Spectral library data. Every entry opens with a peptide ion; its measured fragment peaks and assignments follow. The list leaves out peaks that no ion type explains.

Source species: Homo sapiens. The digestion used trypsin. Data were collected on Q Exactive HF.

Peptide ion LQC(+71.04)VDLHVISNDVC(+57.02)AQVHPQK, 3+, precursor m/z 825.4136
<pre>
201.122  8% int(IS)
209.140  9% int(HV-CO)
225.123  35% b2-NH3
226.119  33% int(PQ)
235.121  8% int(HP)
237.134  9% int(HV)
242.151  80% b2
251.150  10% int(LH)
275.170  10% y2
317.108  16% int(SND)
350.217  14% int(LHV)
360.130  9% int(C(+57.02)AQ)
366.176  16% int(DLH)
372.222  100% y3
389.150  14% int(C(+71.04)VD)
416.192  17% b3
440.720  11% b7++
465.242  19% int(VDLH)
484.242  9% y8++
491.276  24% y4-H2O
509.286  26% y4
608.350  13% y5
719.375  8% y6-NH3
736.401  12% y6
807.440  34% y7
852.434  10% a7
866.425  9% y15++
880.423  11% b7
967.487  52% y8
979.487  11% b8
980.503  12% y17++
1066.556  17% y9
1092.595  9% b9
1117.034  18% y19++
1181.573  9% y10
1295.617  9% y11
1408.699  8% b12
1495.732  23% y13
</pre>
P(correct): 0.90

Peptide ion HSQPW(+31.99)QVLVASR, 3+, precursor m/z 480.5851
<pre>
158.092  18% y1-NH3
175.118  59% y1
185.164  48% int(VL-CO)
213.160  28% int(VL)
216.097  11% int(SQ)
225.097  26% b2
245.126  22% y2-NH3
262.153  9% y2
316.164  16% y3-NH3
333.187  60% y3
335.146  20% b3-H2O
353.155  53% b3
432.253  89% y4
450.213  15% b4
545.340  100% y5
644.404  43% y6
668.275  13% b5
772.463  19% y7
796.322  26% b6
895.391  12% b7
</pre>
P(correct): 0.90

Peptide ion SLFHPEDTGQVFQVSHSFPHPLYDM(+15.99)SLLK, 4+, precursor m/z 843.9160
<pre>
147.113  53% y1
173.128  30% a2
183.150  34% int(PL-CO)
201.123  100% b2
211.144  23% int(PL)
225.098  21% int(SH)
257.138  19% int(FH-CO)
260.197  24% y2
276.134  22% int(FQ)
285.134  22% int(FH)
457.257  43% a4
485.252  63% b4
548.294  39% y9++
821.442  25% y7-CH4SO
826.370  17% b7
862.448  15% y15-CH4SO++
885.443  51% y7
894.446  23% y15++
927.434  16% b8
984.442  23% b9
999.497  22% y17-NH3++
1013.477  16% b18-H2O++
1013.966  16% b18-NH3++
1031.587  47% y9-CH4SO
1081.560  15% y18++
1095.591  51% y9
1112.517  88% b10
1211.558  46% b11
1329.679  23% y11
1358.655  15% b12
</pre>
P(correct): 0.99